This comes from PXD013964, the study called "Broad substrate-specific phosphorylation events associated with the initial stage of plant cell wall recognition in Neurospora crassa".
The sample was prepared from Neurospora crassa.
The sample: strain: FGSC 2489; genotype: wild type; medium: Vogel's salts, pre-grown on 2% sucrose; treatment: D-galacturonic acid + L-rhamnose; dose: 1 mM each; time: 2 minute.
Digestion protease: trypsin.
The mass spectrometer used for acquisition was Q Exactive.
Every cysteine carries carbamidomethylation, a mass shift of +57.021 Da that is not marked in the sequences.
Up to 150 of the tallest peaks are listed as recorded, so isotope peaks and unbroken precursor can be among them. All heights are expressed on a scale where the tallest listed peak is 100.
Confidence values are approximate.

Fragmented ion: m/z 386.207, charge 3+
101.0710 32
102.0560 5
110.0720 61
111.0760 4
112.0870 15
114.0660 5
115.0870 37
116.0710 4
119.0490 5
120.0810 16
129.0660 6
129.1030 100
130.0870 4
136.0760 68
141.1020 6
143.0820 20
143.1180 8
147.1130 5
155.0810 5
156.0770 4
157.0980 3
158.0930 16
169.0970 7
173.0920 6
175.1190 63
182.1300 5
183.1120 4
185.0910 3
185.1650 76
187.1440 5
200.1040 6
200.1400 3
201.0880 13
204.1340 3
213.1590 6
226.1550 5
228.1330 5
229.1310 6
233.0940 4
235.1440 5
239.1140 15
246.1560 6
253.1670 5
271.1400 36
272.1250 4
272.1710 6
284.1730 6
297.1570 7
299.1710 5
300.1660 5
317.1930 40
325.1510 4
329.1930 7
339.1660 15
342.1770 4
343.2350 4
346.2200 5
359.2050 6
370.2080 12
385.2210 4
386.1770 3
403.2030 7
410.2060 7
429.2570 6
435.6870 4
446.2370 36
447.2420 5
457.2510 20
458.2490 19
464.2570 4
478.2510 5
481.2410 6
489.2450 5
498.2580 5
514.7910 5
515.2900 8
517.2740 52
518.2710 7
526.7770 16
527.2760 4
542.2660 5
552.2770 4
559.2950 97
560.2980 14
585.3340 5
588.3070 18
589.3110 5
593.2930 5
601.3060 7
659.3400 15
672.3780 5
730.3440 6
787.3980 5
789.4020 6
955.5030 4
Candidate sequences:
- AAQVQAAAEAAR (prob. 99%)
Modifications: none
Monoisotopic mass: 1155.5996 Da
Bond coverage: 10 of 11
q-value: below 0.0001
Species: Neurospora crassa
Measured neutral mass: 1155.599 Da
Peak labels:
immonium Q: 101.0710
immonium E: 102.0560
immonium R-NH3: 112.0870
a2: 115.0870
b2: 143.0820
y1-NH3: 158.0930
y1: 175.1190
y2-NH3: 229.1310
y2: 246.1560
b3: 271.1400
int. AAE: 272.1250
int. AQV: 299.1710
y3-NH3: 300.1660
y3: 317.1930
int. QAAA: 342.1770
b4: 370.2080
y4: 446.2370
y4 13C: 447.2420
b5-NH3: 481.2410
b5: 498.2580
y5: 517.2740
b6-NH3: 552.2770
y6: 588.3070
y6 13C: 589.3110
y7: 659.3400
y8: 787.3980